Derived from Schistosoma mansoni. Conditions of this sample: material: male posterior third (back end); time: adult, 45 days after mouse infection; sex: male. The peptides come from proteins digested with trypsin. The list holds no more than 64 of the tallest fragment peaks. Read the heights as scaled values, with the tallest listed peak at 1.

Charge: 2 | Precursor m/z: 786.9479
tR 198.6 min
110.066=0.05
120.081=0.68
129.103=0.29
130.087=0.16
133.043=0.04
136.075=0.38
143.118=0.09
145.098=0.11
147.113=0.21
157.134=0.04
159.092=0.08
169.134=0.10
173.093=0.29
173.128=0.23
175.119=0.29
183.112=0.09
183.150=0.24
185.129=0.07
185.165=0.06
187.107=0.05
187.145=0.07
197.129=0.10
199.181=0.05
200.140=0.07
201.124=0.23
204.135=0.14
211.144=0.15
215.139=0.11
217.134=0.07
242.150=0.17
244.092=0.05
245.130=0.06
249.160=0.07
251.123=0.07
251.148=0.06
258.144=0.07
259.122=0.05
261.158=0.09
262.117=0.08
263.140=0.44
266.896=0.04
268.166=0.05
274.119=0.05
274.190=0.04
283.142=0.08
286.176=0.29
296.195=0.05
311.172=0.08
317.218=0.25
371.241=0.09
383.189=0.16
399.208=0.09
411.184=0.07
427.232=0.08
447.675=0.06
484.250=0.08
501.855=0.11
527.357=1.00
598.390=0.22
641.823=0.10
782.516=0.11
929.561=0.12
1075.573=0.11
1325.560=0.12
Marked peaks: 129.103 -> y1-H2O; 130.087 -> y1-NH3; 145.098 -> a2; 147.113 -> y1; 173.093 -> b2; 187.107 -> y2-NH3; 204.135 -> y2; 242.150 -> int. LAG; 268.166 -> b3-H2O; 286.176 -> b3; 317.218 -> y3; 527.357 -> y5; 598.390 -> y6; 782.516 -> y8
Possible identities:
#1 TALAGVMM(+15.99)ALAPLLGK (0.80)
#2 TALAGVM(+15.99)MALAPLLGK (0.20)
From protein: Serine/threonine protein phosphatase 2a regulatory subunit A, putative (G4LUR0)
Taxon: Schistosoma mansoni